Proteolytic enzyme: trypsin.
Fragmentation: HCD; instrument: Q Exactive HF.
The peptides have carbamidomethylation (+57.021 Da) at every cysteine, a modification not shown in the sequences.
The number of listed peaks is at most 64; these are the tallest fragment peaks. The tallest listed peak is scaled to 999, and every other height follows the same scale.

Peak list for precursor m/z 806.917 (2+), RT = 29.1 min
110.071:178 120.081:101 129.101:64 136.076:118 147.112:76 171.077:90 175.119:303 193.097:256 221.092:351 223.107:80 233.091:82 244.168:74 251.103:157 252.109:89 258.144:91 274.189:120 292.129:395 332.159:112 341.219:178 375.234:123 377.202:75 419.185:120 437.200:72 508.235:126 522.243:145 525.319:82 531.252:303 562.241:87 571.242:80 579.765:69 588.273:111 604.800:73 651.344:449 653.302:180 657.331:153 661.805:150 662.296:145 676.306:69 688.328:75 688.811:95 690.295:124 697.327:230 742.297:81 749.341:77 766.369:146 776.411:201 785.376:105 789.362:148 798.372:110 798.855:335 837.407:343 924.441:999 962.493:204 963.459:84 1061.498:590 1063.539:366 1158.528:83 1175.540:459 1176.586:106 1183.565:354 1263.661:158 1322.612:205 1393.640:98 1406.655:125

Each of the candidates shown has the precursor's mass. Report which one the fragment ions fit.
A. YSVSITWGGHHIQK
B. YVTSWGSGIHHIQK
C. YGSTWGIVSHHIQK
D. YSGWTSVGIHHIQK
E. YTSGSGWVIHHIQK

YSVSITWGGHHIQK, labeled A. Matched b and y ions: 10 for A, 2 for B, 3 for C, 3 for D and 2 for E.

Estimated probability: 0.99
Peak identities:
110.07  Imm-H
129.10  y1-H2O
136.08  Imm-Y
147.11  y1
223.11  a2
233.09  b2-H2O
251.10  b2
252.11  int GGH
258.14  y2-NH3
332.16  b3-H2O
419.19  b4-H2O
437.20  b4
525.32  y4
651.34  b6
776.41  y7
837.41  b7
962.49  y8
1063.54  y9
1263.66  y11